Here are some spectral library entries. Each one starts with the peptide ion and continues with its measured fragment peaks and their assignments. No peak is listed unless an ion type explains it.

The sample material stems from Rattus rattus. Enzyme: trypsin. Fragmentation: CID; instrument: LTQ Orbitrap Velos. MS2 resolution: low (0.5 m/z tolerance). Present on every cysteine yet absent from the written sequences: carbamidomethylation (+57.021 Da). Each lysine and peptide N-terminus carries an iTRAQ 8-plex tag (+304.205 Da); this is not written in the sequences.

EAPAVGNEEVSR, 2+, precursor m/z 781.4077
361.4,5 (y3)
434.3,63 (b1)
435.4,5 (b1 iso1)
477.3,8 (a2)
490.3,8 (y4)
505.3,62 (b2)
602.4,7 (b3)
619.3,5 (y5)
673.5,15 (b4)
733.4,4 (y6)
790.5,26 (y7)
889.6,12 (y8)
960.6,4 (y9)
1057.6,100 (y10)
1058.6,56 (y10 iso1)
1128.6,71 (y11)
1129.6,35 (y11 iso1)
1201.6,7 (b9)
Estimated confidence: 99%

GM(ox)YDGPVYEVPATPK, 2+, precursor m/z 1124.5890
362.3,6 (b1)
451.3,17 (y1)
548.4,82 (y2)
549.4,16 (y2 iso1)
631.5,6 (y3-H2O)
649.5,8 (y3)
787.5,63 (b4)
788.5,18 (b4 iso1)
799.6,12 (y5-H2O)
800.7,7 (y5-H2O iso1)
817.6,100 (y5)
818.6,33 (y5 iso1)
844.6,9 (b5)
916.7,10 (y6)
1040.6,14 (b7)
1041.6,8 (b7 iso1)
1045.7,11 (y7)
1046.8,5 (y7 iso1)
1203.8,9 (b8)
1204.6,6 (b8 iso1)
1208.8,13 (y8)
1209.8,7 (y8 iso1)
1332.7,28 (b9)
1333.6,24 (b9 iso1)
1404.8,9 (y10)
1431.7,70 (b10)
1432.7,72 (b10 iso1)
1461.8,63 (y11)
1462.8,58 (y11 iso1)
1599.8,7 (b12)
1682.9,12 (b13-H2O)
1683.9,20 (b13-NH3)
1700.9,22 (b13)
1701.9,25 (b13 iso1)
Estimated confidence: 99%

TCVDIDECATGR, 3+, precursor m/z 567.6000
232.1,23 (y2)
333.3,49 (y3)
347.5,6 (y6++)
404.4,56 (y4)
405.3,15 (y4 iso1)
406.3,16 (b1)
461.4,13 (y8++)
495.8,14 (b6-H2O++)
504.7,12 (b6++)
518.7,6 (y9++)
538.3,9 (a2)
649.5,25 (b8++)
665.4,36 (b3)
666.4,10 (b3 iso1)
675.4,9 (y6-H2O)
684.8,21 (b9++)
693.3,31 (y6)
726.5,16 (b10-H2O++)
735.5,85 (b10++)
755.1,14 (b11-H2O++)
780.4,100 (b4)
781.6,18 (b4 iso1)
790.3,22 (y7-H2O)
808.4,74 (y7)
809.5,19 (y7 iso1)
893.6,37 (b5)
894.6,7 (b5 iso1)
921.5,7 (y8)
1008.5,14 (b6)
1018.5,7 (y9-H2O)
1036.5,11 (y9)
1137.6,12 (b7)
Estimated confidence: 99%

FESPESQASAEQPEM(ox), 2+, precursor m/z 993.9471
392.2,48 (y3)
502.2,6 (y4-H2O)
503.1,3 (y4-H2O iso1)
520.2,11 (y4)
581.4,5 (b2)
668.4,9 (b3)
720.3,4 (y6)
807.4,9 (y7)
808.2,4 (y7 iso1)
878.3,5 (y8)
894.6,10 (b5)
953.5,3 (a6)
1093.6,6 (y10)
1109.6,16 (b7)
1180.7,11 (b8)
1267.7,4 (b9)
1319.6,5 (y12)
1320.7,5 (b10-H2O)
1338.8,20 (b10)
1339.8,4 (b10 iso1)
1406.6,7 (y13)
1467.8,27 (b11)
1468.7,7 (b11 iso1)
1577.9,5 (b12-H2O)
1595.8,100 (b12)
1596.9,29 (b12 iso1)
Estimated confidence: 99%

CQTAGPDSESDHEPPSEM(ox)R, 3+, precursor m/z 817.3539
322.2,7 (y2)
465.3,7 (b1)
499.9,4 (y8++)
593.3,7 (b2)
635.4,6 (y5)
694.5,7 (b3)
709.1,13 (y12++)
714.3,5 (y6-H2O)
732.4,100 (y6)
733.4,31 (y6 iso1)
765.4,19 (b4)
822.5,8 (b5)
850.9,5 (b13-H2O++)
860.1,89 (b13++)
879.2,4 (y16++)
908.6,6 (b14++)
998.5,5 (y8)
1034.6,35 (b7)
1035.5,11 (b7 iso1)
1065.1,24 (b17++)
1250.5,8 (b9)
1251.6,6 (b9 iso1)
1337.5,5 (b10)
1452.6,27 (b11)
1453.6,14 (b11 iso1)
1718.7,6 (b13)
Estimated confidence: 99%

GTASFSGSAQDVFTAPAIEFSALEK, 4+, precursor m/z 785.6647
451.4,52 (y1)
452.3,20 (y1 iso1)
534.2,16 (b3)
580.4,52 (y2)
581.5,21 (y2 iso1)
693.5,48 (y3)
694.5,17 (y3 iso1)
698.1,39 (b12-H2O++)
705.1,30 (y10++)
707.2,35 (b12++)
750.5,25 (b5-H2O)
791.1,21 (y12++)
831.2,29 (b14++)
855.6,36 (b6)
856.6,16 (b6 iso1)
864.8,100 (y13++)
950.9,16 (b17++)
998.7,25 (y6)
1035.9,34 (y16++)
1070.6,20 (b9)
1072.0,33 (b19++)
Estimated confidence: 99%